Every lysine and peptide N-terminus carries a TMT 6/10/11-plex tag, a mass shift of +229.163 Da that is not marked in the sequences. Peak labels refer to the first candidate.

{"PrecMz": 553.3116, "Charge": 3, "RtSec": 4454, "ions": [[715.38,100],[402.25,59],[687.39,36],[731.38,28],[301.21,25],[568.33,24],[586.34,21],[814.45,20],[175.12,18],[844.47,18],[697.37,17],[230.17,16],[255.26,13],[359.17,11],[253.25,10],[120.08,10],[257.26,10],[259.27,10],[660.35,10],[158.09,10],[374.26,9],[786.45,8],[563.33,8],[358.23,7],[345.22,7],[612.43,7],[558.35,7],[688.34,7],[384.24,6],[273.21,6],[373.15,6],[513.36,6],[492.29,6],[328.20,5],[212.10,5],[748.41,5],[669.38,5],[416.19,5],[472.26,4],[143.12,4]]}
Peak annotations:
| m/z | ion |
|---|---|
| 120.08 | imm. F |
| 158.09 | y1-NH3 |
| 175.12 | y1 |
| 230.17 | cleaved tag |
| 273.21 | a1 |
| 301.21 | b1 |
| 328.20 | y3-NH3 |
| 345.22 | y3 |
| 373.15 | internal N(-17.03)AFG |
| 374.26 | a2 |
| 384.24 | b2-H2O |
| 402.25 | b2 |
| 492.29 | y4 |
| 558.35 | a4 |
| 563.33 | y5 |
| 568.33 | b4-H2O |
| 586.34 | b4 |
| 660.35 | y6 |
| 687.39 | a5 |
| 697.37 | b5-H2O |
| 715.38 | b5 |
| 731.38 | y7 |
| 786.45 | a6 |
| 814.45 | b6 |
| 844.47 | y8 |
Likeliest peptide: ATPSEVLAN(-17.03)AFGLR
Certainty: moderate

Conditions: The specimen is from Lathyrus oleraceus subsp. oleraceus. Experimental condition: material: seed protein isolate. Proteolysis was carried out with trypsin. MS instrument: Q Exactive.